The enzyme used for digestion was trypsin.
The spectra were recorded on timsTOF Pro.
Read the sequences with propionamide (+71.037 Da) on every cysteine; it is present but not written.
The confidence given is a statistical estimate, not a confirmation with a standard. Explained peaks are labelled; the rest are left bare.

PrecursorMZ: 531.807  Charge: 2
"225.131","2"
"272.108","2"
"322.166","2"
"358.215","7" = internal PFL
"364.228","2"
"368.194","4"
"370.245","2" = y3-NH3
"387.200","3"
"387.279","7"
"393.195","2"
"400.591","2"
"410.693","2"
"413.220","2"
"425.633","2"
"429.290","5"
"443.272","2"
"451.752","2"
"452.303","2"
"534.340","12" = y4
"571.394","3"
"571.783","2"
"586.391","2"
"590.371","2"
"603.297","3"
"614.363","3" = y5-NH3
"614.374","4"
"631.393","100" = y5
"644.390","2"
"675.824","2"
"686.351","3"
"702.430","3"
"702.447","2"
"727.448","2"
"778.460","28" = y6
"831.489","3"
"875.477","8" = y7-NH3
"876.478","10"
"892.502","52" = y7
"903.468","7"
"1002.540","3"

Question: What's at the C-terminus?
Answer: Arginine [R].

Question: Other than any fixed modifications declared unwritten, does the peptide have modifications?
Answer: Modifications to report: none.

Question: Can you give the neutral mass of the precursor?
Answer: Evaluating 2 × (m/z − 1.00728) gives 1061.599 Da.

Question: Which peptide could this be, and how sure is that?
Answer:
1. AVNFPFLVR (confident, 99%)

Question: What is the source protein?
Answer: cAMP-dependent protein kinase catalytic subunit beta (PRKACB, P22694), residues 98 to 106.

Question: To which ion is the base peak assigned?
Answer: The peak at m/z 631.393 is assigned to y5, which represents the last 5 residues (PFLVR), charge 1+.